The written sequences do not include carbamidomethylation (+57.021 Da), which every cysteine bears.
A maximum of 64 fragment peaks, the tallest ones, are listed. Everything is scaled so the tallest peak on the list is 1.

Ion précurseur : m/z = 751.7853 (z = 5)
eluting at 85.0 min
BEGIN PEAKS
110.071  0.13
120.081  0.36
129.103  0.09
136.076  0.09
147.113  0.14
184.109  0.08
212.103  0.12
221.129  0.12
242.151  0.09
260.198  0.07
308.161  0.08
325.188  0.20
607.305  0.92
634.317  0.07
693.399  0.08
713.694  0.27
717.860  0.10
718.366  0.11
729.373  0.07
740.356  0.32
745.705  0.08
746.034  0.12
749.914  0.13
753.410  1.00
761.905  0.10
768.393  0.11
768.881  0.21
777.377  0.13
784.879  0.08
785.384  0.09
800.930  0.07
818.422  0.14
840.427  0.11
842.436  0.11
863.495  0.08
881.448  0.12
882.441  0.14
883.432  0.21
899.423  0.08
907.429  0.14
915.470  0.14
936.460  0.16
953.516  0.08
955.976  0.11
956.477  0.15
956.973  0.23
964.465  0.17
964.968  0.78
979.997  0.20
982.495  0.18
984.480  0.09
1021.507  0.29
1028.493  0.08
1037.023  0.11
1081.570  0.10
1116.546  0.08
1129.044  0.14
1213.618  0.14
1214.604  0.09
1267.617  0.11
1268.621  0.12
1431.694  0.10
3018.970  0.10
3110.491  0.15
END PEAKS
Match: HDIITLLGVGGHWVTTEENLQLDPPDSHCLFLK (90%)
Mods: only the fixed ones; Elemental formula: C169H260N44O51S; Calculated mass: 3753.8825 Da; Precursor error: +2.0 ppm; Backbone bonds with an ion: 11 of 32; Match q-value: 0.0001; Source protein: Quinone oxidoreductase-like protein 1 (Cryzl1, Q921W4); Protein positions: 245-277; Taxon: Mus musculus; Residues the ladder does not order: H1-L6, L7-G8, V9-V14, T15-E17, Q21-D23, P25-F31
Annotated peaks: 110.071 = immonium H, 120.081 = immonium F, 129.103 = y1-H2O, 147.113 = y1, 260.198 = y2, 607.305 = y10++, 693.399 = b6, 729.373 = b20+++, 749.914 = b14++, 785.384 = y13++, 863.495 = b8, 915.470 = b17++, 979.997 = b18++, 1021.507 = y27+++, 1028.493 = b19-NH3++, 1037.023 = b19++, 1116.546 = y9, 1129.044 = y19++, 1213.618 = y10

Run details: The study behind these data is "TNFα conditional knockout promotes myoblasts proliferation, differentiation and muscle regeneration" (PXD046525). Source organism: Mus musculus. The sample: material: primary myoblasts; genotype: floxed control (Tnf flox); time: 2 days differentiation; extract: nuclear protein fraction. Proteins were digested with trypsin. Spectra from Orbitrap Exploris 480, fragmentation method HCD.